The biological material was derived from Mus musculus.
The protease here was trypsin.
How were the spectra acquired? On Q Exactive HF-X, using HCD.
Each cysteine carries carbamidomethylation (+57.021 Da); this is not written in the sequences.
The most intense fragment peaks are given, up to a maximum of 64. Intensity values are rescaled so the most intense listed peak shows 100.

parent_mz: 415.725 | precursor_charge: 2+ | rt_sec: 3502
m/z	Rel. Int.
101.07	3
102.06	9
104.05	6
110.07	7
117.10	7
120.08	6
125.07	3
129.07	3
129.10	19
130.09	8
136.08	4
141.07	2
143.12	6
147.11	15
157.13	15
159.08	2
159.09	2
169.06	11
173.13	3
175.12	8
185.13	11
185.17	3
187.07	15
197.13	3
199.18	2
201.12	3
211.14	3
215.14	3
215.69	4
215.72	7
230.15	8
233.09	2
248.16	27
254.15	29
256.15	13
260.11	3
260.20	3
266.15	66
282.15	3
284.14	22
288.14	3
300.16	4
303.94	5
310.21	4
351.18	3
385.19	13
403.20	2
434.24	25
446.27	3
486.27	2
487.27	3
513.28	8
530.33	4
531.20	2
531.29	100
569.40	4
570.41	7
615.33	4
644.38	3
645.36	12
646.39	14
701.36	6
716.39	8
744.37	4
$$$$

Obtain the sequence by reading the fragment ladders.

A precursor at m/z 415.725 with charge 2+ means a neutral mass of 829.435 Da.

Series: y; read from: C-terminus; start: water plus a proton (19.018):
y1 147.11: +128.09 = K
y2 248.16: +101.05 = T
y3 434.24: +186.08 = W
y4 531.29: +97.05 = P
y5 644.38: +113.09 = L/I
Between the last y ion and the whole peptide (MH+): 186.06 = maybe W, or A + D, or E + G; order not shown

In the b series, reading runs from the N-terminus and begins at a proton (1.007):
b 187.07: +186.06 = maybe W, or A + D, or E + G; order not shown
b 300.16: +113.09 = L/I

Reading, N- to C-terminus: [186.06 Da]LPWTK (unresolved stretches are given as masses). L = Leu or Ile.

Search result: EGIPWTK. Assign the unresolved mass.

EG weighs 186.064, for the gap of 186.06.
Calculated mass 829.433 Da; observed 829.435 Da.

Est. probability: 99%
Fragment ions: [(531.29, "y4"), (266.15, "y4^2"), (248.16, "y2"), (434.24, "y3"), (284.14, "PW internal"), (129.10, "y1-18"), (187.07, "b2"), (147.11, "y1"), (385.19, "PWT internal"), (256.15, "PW-28 internal"), (169.06, "b2-18"), (102.06, "a1"), (513.28, "y4-18"), (230.15, "y2-18"), (130.09, "y1-17"), (300.16, "b3"), (282.15, "b3-18"), (288.14, "WT internal"), (211.14, "IP internal"), (644.38, "y5"), (159.09, "immonium W"), (159.08, "a2")]